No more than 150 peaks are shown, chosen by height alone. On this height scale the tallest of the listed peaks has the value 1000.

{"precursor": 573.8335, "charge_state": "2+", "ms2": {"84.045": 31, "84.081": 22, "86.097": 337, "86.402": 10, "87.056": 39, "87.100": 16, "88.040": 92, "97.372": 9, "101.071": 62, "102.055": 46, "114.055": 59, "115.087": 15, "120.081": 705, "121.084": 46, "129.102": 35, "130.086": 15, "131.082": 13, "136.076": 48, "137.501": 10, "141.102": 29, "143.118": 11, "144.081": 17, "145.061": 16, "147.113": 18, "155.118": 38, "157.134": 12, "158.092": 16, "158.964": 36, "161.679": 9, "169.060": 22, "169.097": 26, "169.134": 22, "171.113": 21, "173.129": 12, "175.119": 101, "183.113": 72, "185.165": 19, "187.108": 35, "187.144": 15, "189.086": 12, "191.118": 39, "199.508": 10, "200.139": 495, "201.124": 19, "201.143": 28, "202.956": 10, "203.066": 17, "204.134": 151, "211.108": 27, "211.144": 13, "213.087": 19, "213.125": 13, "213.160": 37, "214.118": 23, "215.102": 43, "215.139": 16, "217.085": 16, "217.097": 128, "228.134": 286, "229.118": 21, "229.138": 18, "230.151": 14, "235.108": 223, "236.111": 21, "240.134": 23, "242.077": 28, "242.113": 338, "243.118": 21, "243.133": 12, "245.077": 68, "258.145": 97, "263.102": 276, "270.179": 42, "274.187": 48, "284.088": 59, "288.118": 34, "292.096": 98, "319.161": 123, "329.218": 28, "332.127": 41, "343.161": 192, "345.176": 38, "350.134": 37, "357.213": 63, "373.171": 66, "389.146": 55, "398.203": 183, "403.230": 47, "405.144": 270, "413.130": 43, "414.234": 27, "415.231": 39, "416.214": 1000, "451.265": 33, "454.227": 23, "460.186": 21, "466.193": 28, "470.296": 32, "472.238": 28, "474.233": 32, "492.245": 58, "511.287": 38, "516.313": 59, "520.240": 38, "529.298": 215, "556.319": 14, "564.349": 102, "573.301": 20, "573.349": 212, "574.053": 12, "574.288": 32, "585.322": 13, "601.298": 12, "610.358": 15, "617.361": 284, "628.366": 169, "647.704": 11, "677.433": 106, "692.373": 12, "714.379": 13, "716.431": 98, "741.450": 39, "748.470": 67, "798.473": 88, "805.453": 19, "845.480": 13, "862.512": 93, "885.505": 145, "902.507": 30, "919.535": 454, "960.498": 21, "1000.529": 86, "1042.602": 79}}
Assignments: 175.12: y1 +R | 451.27: y3 +YI | 564.35: y4 +L | 677.43: y5 +I | 748.47: y6 +A | 862.51: y7 +N | 919.54: y8 +G | 228.13: b2 +NL | 158.09: y1-17 | 845.48: y7-17 | 902.51: y8-17 | 211.11: b2-17 | 87.06: a1 | 200.14: a2 | 86.10: Imm-L/I | 136.08: Imm-Y | 87.10: Imm-L/I isotope | 201.14: a2 isotope | 229.14: b2 isotope
Proposed peptide: NLGNAILYIR (0.99)
Modified residues: none
Chemical formula: C52H87N15O14
Calculated mass: 1145.6557 Da
Precursor error: -2.8 ppm
Matched intensity: 23%
Backbone bonds with an ion: 7 of 9
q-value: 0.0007
Species: Candidatus Nitrosocaldus
Order taken from the database: N1-L2, Y8-I9

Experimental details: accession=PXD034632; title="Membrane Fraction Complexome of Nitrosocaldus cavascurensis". The sample under study is from Candidatus Nitrosocaldus cavascurensis. Conditions of this sample: material: cell membrane fraction; medium: freshwater medium with 1 mM ammonium chloride and 1 mM pyruvate; setting: bioreactor batch culture at 68 °C, pH 7.0; extract: n-dodecyl-beta-D-maltoside solubilized membrane proteins, blue-native PAGE gel bands. Protease used: trypsin. These spectra were measured on Q Exactive HF. Fragments with a clear isotope pattern were recalculated as singly charged ions.